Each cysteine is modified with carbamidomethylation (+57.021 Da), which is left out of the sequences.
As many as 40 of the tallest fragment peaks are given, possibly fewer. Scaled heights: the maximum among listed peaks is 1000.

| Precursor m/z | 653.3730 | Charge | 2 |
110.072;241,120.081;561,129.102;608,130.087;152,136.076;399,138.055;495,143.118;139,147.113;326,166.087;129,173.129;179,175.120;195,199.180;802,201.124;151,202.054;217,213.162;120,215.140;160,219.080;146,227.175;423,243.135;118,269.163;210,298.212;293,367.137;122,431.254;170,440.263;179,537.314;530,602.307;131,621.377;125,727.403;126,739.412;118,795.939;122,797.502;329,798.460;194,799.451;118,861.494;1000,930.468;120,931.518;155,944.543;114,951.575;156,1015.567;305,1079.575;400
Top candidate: IIAM[Oxidation]PLMM[Oxidation]LIK
Match probability: 0.50
Close rivals: IIAM[Oxidation]PLM[Oxidation]MLIK 0.35
Too few site-determining ions to place the modification firmly.
Organism: Scophthalmus maximus
Annotated peaks, assuming the first:
y1-H2O: 129.102
y1-NH3: 130.087
y1: 147.113
a2: 199.180
b2: 227.175
b3: 298.212
y7²⁺: 431.254
int PLMM[Oxidation]L: 602.307
precursor-CH4SO²⁺: 621.377
y7-CH4SO: 797.502
y7: 861.494
y9-CH4SO: 1015.567
y9: 1079.575

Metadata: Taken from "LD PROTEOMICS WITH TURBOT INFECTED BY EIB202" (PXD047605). Origin (species): Scophthalmus maximus. Sample details: material: liver lipid droplets; time: 48 hours post-injection; treatment: PBS injection (control). Protease used: trypsin. Fragmentation by HCD; spectra measured on Q Exactive HF.